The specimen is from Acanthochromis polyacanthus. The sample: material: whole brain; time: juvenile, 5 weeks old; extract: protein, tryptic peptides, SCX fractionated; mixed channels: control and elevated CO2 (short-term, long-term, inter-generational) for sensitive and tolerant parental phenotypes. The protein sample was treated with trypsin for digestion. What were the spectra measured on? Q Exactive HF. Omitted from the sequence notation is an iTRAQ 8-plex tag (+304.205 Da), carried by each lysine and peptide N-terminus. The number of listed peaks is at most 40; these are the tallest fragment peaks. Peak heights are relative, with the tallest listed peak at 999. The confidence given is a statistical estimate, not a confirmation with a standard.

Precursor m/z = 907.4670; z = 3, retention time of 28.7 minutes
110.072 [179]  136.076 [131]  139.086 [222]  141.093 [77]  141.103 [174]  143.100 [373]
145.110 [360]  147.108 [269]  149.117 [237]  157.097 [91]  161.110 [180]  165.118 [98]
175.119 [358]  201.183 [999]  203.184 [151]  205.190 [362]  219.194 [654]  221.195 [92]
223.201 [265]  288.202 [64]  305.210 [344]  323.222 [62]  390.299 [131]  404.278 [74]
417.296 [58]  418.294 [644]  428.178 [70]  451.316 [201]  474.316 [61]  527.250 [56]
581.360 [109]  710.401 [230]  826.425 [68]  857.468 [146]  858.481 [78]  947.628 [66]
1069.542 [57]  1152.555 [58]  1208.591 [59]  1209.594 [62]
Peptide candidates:
- IYEFPDTEDDEDNKLIR: confident, 99%
Modified residues: only the fixed ones | Molecular formula: C106[13C]14H186N28[15N]2O41 | Error: -0.4 ppm | Intensity explained: 32% | Cleavages seen: 9 of 16 | Taxon: Acanthochromis polyacanthus | Residues the ladder does not order: P5-D6, T7-D12, K14-L15
Fragment assignments: immonium Y (136.076) | y1 (175.119) | y2 (288.202) | tag ion (305.210) | a1 (390.299) | y4^2 (417.296) | b1 (418.294) | y5^2 (474.316) | b2 (581.360) | b3 (710.401) | y11^2 (826.425) | b4 (857.468) | y5 (947.628) | b6 (1069.542) | b15-17^2 (1208.591)